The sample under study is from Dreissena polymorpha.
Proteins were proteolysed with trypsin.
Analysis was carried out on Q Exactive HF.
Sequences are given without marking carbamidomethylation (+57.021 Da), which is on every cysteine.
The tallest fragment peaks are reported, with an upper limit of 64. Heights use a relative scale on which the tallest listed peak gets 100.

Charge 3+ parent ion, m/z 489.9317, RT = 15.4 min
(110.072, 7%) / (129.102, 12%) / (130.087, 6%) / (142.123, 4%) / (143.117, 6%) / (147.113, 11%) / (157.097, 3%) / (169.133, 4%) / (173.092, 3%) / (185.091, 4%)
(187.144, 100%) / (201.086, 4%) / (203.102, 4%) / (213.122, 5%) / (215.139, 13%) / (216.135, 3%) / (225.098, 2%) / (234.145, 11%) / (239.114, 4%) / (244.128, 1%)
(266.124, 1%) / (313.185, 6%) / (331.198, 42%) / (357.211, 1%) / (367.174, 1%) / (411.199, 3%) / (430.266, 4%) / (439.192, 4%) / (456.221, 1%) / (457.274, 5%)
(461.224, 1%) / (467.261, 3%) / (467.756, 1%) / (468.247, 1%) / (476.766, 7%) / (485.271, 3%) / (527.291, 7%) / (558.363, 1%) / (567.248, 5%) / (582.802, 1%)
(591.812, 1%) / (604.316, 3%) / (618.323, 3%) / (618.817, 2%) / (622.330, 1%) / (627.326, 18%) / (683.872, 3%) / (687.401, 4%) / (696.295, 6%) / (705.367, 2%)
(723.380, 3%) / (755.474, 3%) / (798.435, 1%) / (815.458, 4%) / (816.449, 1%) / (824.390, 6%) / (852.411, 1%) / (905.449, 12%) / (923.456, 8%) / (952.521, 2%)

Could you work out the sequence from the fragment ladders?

The precursor at m/z 489.9317, charge 3+, has a neutral mass of 1466.773 Da.

Reading the y ions from the C-terminus, with water plus a proton (19.018) as the start:
y1 147.113: +128.095 = K
y2 234.145: +87.032 = S
y3 331.198: +97.053 = P
y4 430.266: +99.068 = V
y5 558.363: +128.097 = K
y6 687.401: +129.038 = E
y7 815.458: +128.057 = Q
y8 952.521: +137.063 = H
Going from the last y ion to the whole peptide (MH+): 515.26 = residues left unassigned

The steps fix [515.26 Da]HQEKVPSK, where a mass stands for residues that they leave open.

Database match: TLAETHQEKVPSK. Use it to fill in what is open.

Gap 515.26 -> TLAET (515.259)
Calculated mass 1466.773 Da; observed 1466.773 Da.

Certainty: 0.99
Peaks accounted for: 187.144 a2, 331.198 y3, 627.326 y11^2, 215.139 b2, 129.102 y1-H2O, 147.113 y1, 234.145 y2, 110.072 Imm-H, 476.766 y8^2, 527.291 y9^2, 130.087 y1-NH3, 313.185 y3-H2O, 815.458 y7, 239.114 int. TH, 430.266 y4, 201.086 int. AE, 185.091 int. PS, 439.192 int. AETH, 687.401 y6, 216.135 y2-H2O, 485.271 int. QEKV, 618.323 y11-H2O^2, 173.092 int. AE-CO, 157.097 y3-H2O^2, 683.872 y12^2, 618.817 y11-NH3^2, 952.521 y8, 798.435 y7-NH3, 266.124 int. HQ, 558.363 y5, 467.756 y8-H2O^2, 367.174 int. THQ, 582.802 y10-H2O^2, 468.247 y8-NH3^2, 591.812 y10^2, 357.211 int. EKV